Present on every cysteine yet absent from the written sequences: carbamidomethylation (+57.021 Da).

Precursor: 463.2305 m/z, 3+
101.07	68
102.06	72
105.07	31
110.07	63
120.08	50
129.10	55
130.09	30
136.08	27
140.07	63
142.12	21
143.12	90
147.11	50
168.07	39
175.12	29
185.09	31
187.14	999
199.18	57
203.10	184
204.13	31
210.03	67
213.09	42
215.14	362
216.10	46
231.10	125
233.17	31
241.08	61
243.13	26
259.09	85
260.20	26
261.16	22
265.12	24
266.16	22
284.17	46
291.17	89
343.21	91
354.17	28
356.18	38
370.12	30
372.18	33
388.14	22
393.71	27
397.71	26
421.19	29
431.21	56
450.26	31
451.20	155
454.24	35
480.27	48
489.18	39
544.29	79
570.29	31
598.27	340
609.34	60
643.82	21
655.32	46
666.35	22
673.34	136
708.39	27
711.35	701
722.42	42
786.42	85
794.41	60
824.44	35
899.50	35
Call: TEEELLEIM(ox)HK, probability 99%
Mods: oxidation on M9
Chemical formula: C59H98N14O22S
Calculated mass: 1386.6701 Da
Precursor mass error: -0.3 ppm
Share of listed intensity explained: 27%
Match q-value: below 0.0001
Protein match: Carboxylesterase 1F (Ces1f, Q91WU0)
Residues: 289-299
Organism: Mus musculus
Measured neutral mass: 1386.670 Da
Order not shown by the fragments: none
Explained peaks: 147.11 y(1); 284.17 y(2); 431.21 y(3); 544.29 y(4); 673.34 y(5); 786.42 y(6); 393.71 y(6)++; 899.50 y(7); 450.26 y(7)++; 643.82 y(10)++; 231.10 b(2); 489.18 b(4); 129.10 y(1)-H2O; 130.09 y(1)-NH3; 266.16 y(2)-H2O; 609.34 y(5)-CH4SO; 655.32 y(5)-H2O; 722.42 y(6)-CH4SO; 570.29 y(9)-H2O++; 213.09 b(2)-H2O; 203.10 a(2); 354.17 internal-EEL-H2O; 370.12 internal-EEE-H2O; 372.18 internal-EEL; 388.14 internal-EEE; 102.06 immonium E; 110.07 immonium H

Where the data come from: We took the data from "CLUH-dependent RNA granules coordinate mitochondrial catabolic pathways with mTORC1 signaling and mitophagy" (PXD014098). Species of origin: Mus musculus. The sample: material: primary hepatocytes; genotype: liver-specific Cluh knockout. Protease: trypsin. Fragment spectra were generated by HCD and measured on Q Exactive.